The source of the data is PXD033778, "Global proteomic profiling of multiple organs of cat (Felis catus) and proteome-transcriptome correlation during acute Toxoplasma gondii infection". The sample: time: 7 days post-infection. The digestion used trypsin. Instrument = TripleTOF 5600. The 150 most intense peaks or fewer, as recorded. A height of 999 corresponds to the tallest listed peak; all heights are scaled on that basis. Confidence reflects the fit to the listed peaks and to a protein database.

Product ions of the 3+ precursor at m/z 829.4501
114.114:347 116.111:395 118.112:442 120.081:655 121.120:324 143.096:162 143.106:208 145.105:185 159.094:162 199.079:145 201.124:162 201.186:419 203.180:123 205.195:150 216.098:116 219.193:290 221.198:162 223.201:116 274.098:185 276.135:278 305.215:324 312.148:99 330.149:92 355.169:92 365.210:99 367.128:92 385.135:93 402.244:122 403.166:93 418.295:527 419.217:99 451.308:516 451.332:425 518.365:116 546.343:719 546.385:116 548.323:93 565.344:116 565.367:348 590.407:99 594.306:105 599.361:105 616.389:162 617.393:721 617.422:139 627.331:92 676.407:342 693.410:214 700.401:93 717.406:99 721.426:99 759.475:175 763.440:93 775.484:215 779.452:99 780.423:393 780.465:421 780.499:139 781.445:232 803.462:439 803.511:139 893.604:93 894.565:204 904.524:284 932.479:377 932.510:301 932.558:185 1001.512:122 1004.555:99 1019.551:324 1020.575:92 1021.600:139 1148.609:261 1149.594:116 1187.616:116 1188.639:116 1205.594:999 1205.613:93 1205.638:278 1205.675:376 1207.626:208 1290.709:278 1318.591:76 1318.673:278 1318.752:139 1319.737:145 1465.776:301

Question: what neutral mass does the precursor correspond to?
The value is 2485.328 Da, the product of (m/z − 1.00728) and 3.

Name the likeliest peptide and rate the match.
- [iTRAQ8plex]-LQAWESEGLFQISQNK[iTRAQ8plex] | secure, 99%

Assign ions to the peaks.
114.11: tag reporter; 116.11: tag reporter; 118.11: tag reporter; 121.12: tag reporter; 159.09: Imm-W; 305.22: intact tag; 418.30: b1; 518.37: a2; 565.37: y2; 617.39: b3; 676.41: y3-NH3; 693.41: y3; 763.44: y4-NH3; 780.47: y4; 803.46: b4; 904.52: a5; 932.51: b5; 1004.56: y6-NH3; 1019.55: b6; 1021.60: y6; 1148.61: b7; 1187.62: b8-H2O; 1205.61: b8; 1290.71: a9; 1318.67: b9; 1465.78: b10

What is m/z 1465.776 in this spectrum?
The peak at m/z 1465.776 is b10: the first 10 residues (LQAWESEGLF), charge 1+.